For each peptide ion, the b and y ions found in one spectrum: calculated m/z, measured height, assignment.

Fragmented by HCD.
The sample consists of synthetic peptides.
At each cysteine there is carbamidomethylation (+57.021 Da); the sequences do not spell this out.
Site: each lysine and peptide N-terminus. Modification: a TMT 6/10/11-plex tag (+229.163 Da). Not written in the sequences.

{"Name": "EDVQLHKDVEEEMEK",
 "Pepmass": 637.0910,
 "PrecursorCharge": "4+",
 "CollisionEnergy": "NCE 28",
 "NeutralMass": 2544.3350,
 "mz": [376.276, 475.270, 505.318, 508.293, 551.307, 594.321, 615.666, 681.015],
 "I": [667, 667, 667, 667, 1000, 1000, 333, 333],
 "ion": ["y1", "b8+++", "y2", "b9+++", "b10+++", "b11+++", "y11+++", "b13+++"]}

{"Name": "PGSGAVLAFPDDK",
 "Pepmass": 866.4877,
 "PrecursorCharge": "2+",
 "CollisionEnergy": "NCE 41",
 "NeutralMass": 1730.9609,
 "mz": [327.223, 376.276, 384.244, 471.276, 491.303, 528.298, 599.335, 606.330, 698.403, 703.382, 811.488, 850.451, 882.525, 921.488, 1029.593, 1034.572, 1133.640, 1241.673, 1356.700],
 "I": [20, 1000, 160, 190, 550, 320, 840, 50, 740, 600, 540, 160, 450, 90, 110, 50, 10, 20, 20],
 "ion": ["b1", "y1", "b2", "b3", "y2", "b4", "b5", "y3", "b6", "y4", "b7", "y5", "b8", "y6", "b9", "y7", "y8", "b11", "b12"]}

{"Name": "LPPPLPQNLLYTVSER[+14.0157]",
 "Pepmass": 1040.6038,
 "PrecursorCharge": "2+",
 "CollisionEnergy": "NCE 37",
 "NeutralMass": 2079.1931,
 "mz": [189.135, 343.254, 440.307, 504.278, 605.325, 667.359, 723.901, 747.497, 768.389, 772.428, 820.954, 869.480, 881.473, 994.557, 1108.600, 1236.658, 1333.711, 1446.795, 1543.848, 1640.901, 1737.953],
 "I": [150, 830, 150, 30, 60, 190, 30, 70, 110, 40, 1000, 340, 120, 60, 70, 40, 450, 40, 230, 180, 420],
 "ion": ["y1", "b1", "b2", "y4", "y5", "y11++", "y12++", "b5", "y6", "y13++", "y14++", "y15++", "y7", "y8", "y9", "y10", "y11", "y12", "y13", "y14", "y15"]}

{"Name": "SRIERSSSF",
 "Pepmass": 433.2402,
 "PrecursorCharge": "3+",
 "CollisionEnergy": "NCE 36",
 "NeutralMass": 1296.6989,
 "mz": [166.086, 237.155, 253.118, 293.697, 317.202, 358.219, 436.269, 479.785, 523.301, 566.817, 583.283, 712.326, 715.430, 825.410],
 "I": [1000, 318, 227, 45, 91, 273, 45, 91, 182, 45, 136, 227, 91, 273],
 "ion": ["y1", "b2++", "y2", "b3++", "b1", "b4++", "b5++", "b6++", "b7++", "b8++", "y5", "y6", "b4", "y7"]}

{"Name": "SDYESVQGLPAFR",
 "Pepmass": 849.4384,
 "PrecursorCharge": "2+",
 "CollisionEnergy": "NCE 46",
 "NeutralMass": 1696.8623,
 "mz": [175.119, 317.202, 322.187, 393.224, 432.229, 490.277, 595.292, 603.361, 660.383, 724.335, 788.441, 811.367, 887.510, 910.436, 974.542, 1038.494, 1095.516, 1103.584, 1266.648],
 "I": [610, 200, 100, 30, 1000, 310, 250, 60, 80, 440, 50, 550, 40, 120, 80, 90, 100, 30, 60],
 "ion": ["y1", "b1", "y2", "y3", "b2", "y4", "b3", "y5", "y6", "b4", "y7", "b5", "y8", "b6", "y9", "b7", "b8", "y10", "y11"]}

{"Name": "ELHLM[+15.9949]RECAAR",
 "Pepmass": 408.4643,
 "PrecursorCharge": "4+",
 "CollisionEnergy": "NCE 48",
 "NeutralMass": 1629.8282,
 "mz": [175.119, 246.156, 305.182, 317.193, 359.213, 381.687, 472.297, 477.224, 606.266, 609.356],
 "I": [320, 90, 70, 110, 1000, 30, 300, 100, 80, 50],
 "ion": ["y1", "y2", "b3++", "y3", "b1", "y6++", "b2", "y4", "y5", "b3"]}

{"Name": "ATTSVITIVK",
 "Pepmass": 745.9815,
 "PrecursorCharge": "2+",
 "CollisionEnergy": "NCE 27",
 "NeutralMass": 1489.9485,
 "mz": [301.207, 376.276, 402.255, 475.344, 503.303, 588.428, 590.335, 689.403, 689.476, 802.560, 901.628, 903.535, 988.660, 1016.619, 1089.708, 1115.687, 1190.756],
 "I": [570, 1000, 350, 810, 250, 320, 360, 400, 520, 630, 230, 390, 280, 310, 220, 420, 280],
 "ion": ["b1", "y1", "b2", "y2", "b3", "y3", "b4", "b5", "y4", "y5", "y6", "b7", "y7", "b8", "y8", "b9", "y9"]}

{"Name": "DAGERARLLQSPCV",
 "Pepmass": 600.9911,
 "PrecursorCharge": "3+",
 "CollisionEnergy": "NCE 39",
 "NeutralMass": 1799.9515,
 "mz": [118.086, 278.117, 345.197, 375.170, 379.703, 415.222, 416.234, 462.202, 473.256, 493.272, 549.815, 600.338, 602.298, 606.357, 664.859, 670.386, 713.902, 728.888, 758.399, 829.437, 1043.567],
 "I": [150, 840, 1000, 660, 180, 60, 180, 90, 230, 210, 90, 70, 250, 320, 30, 170, 30, 140, 30, 50, 30],
 "ion": ["y1", "y2", "b1", "y3", "b5++", "b6++", "b2", "y4", "b3", "b7++", "b8++", "y10++", "b4", "b9++", "y11++", "b10++", "b11++", "y13++", "b5", "b6", "y9"]}

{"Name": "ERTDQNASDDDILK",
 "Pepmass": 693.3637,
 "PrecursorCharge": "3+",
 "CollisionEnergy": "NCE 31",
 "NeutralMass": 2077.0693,
 "mz": [366.198, 376.276, 430.227, 487.249, 489.360, 522.767, 566.283, 602.444, 623.797, 681.310, 717.471, 731.389, 738.824, 795.366, 832.498, 851.908, 860.439, 947.525, 1034.557, 1105.594, 1219.637, 1347.695, 1476.640],
 "I": [670, 290, 50, 110, 410, 140, 100, 250, 560, 540, 240, 50, 1000, 280, 220, 130, 20, 80, 100, 10, 20, 90, 40],
 "ion": ["b4++", "y1", "b5++", "b6++", "y2", "b7++", "b8++", "y3", "b9++", "b10++", "y4", "b4", "b11++", "b12++", "y5", "b13++", "y13++", "y6", "y7", "y8", "y9", "y10", "b11"]}

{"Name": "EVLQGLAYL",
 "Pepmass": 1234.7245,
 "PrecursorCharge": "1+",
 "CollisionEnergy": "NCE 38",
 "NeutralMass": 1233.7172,
 "mz": [295.165, 359.213, 458.281, 571.365, 699.424, 756.445, 869.529, 940.567, 1103.630],
 "I": [20, 1000, 910, 530, 370, 510, 210, 100, 10],
 "ion": ["y2", "b1", "b2", "b3", "b4", "b5", "b6", "b7", "b8"]}

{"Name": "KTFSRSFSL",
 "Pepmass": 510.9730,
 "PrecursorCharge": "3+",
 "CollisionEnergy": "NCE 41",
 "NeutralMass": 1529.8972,
 "mz": [132.102, 219.134, 294.218, 344.742, 418.276, 461.792, 539.842, 587.428, 609.336, 696.367, 843.436, 944.484],
 "I": [879, 879, 394, 667, 1000, 939, 91, 121, 273, 182, 242, 485],
 "ion": ["y1", "y2", "b1++", "b2++", "b3++", "b4++", "b5++", "b1", "y5", "y6", "y7", "y8"]}

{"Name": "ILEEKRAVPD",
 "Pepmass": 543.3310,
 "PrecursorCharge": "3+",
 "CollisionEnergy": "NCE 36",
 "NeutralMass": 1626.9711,
 "mz": [231.098, 330.166, 343.254, 456.338, 457.785, 522.306, 536.344, 557.304, 585.381, 586.827, 614.395, 643.369, 649.913, 699.448, 714.424],
 "I": [1000, 30, 310, 150, 620, 260, 140, 30, 230, 60, 50, 260, 50, 40, 180],
 "ion": ["y2", "y3", "b1", "b2", "y6++", "y7++", "b5++", "y5", "b3", "y8++", "b6++", "y9++", "b7++", "b8++", "b4"]}

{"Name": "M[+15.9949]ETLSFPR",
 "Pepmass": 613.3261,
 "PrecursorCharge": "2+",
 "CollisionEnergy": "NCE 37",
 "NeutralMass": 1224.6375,
 "mz": [175.119, 272.172, 377.206, 419.240, 506.272, 607.296, 619.356, 720.404, 807.412, 849.446, 954.480],
 "I": [939, 879, 212, 303, 333, 242, 788, 1000, 485, 909, 151],
 "ion": ["y1", "y2", "b1", "y3", "y4", "b3", "y5", "y6", "b5", "y7", "b6"]}